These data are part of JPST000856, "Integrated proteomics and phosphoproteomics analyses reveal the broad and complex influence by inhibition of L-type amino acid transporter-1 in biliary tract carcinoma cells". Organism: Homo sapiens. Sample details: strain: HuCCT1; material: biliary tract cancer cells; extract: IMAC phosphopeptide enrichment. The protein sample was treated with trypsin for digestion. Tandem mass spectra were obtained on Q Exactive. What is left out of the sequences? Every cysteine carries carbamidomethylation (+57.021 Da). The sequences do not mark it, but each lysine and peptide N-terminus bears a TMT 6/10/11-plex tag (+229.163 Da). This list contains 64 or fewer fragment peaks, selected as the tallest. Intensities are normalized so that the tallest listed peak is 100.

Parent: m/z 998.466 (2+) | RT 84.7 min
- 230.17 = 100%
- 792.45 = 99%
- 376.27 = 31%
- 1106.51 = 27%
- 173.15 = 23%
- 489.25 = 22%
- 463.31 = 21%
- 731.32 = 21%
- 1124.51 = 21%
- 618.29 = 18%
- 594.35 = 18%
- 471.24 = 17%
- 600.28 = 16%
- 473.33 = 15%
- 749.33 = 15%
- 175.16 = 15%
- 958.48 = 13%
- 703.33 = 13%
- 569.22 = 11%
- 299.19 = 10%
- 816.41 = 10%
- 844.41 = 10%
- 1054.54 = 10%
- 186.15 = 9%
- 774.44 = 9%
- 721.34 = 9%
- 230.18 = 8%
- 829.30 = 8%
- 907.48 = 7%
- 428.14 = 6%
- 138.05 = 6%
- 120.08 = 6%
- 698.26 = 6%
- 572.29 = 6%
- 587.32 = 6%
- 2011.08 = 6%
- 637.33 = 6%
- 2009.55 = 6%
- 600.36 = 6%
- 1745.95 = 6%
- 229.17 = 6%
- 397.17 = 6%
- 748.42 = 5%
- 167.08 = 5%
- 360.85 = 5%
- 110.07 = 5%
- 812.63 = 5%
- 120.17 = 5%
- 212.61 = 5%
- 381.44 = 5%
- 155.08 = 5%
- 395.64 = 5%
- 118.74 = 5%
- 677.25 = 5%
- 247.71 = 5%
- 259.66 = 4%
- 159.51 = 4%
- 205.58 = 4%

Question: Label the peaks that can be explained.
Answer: 376.27 (y1 +K), 463.31 (y2 +S), 594.35 (y3 +M), 792.45 (y5 +PT), 907.48 (y6 +D), 1054.54 (y7 +F), 397.17 (b1 +S(+79.97)), 569.22 (b3 +GD), 698.26 (b4 +E), 829.30 (b5 +M), 774.44 (y5-H2O), 471.24 (b3-H3PO4), 600.28 (b4-H3PO4), 731.32 (b5-H3PO4), 844.41 (b6-H3PO4), 1106.51 (b8-H3PO4), 120.08 (immonium F), 230.17 (cleaved tag)

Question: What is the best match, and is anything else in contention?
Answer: S(+79.97)GDEMIFDPTMSK
Certainty: confident

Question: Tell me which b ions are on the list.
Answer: b1, b3, b4 and b5.

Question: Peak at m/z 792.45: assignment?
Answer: The m/z 792.45 peak is y5, meaning the last 5 residues (PTMSK), charge 1+.

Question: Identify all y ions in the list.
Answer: y1, y2, y3, y5, y6 and y7.